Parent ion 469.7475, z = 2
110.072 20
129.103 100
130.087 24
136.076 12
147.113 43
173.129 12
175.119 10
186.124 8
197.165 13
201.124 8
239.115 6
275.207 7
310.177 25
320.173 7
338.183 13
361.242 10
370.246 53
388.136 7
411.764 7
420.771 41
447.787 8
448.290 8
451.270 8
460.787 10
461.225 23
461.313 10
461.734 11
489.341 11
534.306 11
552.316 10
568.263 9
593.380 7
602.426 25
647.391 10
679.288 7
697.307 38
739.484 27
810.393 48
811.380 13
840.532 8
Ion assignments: 129.10 = y1-H2O, 130.09 = y1-NH3, 136.08 = imm Y, 147.11 = y1, 310.18 = y2, 388.14 = int. EEE, 568.26 = y4, 697.31 = y5, 810.39 = y6
Peptide matches:
  KLEEEYK	0.70
  KIEEEYK	0.30
The sequence fits with Ile and with Leu.

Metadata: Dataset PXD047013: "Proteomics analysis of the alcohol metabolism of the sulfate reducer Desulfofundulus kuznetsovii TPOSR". Sample origin: Desulfofundulus sp. TPOSR. The study asks which enzymes a newly isolated thermophilic sulfate reducer uses to oxidise methanol, since its methyl transferase operon is incomplete. Cells were grown with sulfate and methanol, ethanol or lactate as electron donor, in medium with or without cobalt and vitamin B12, and whole-cell proteomes were compared by label-free quantification. The sample: strain: TPOSR (DSM 110707); genome: GCF_011393055.1; material: cells; treatment: lactate (20 mM) as electron donor; time: mid-exponential phase. Protease: trypsin. Mass spectrometer: Orbitrap Exploris 480. Fragmentation method: HCD.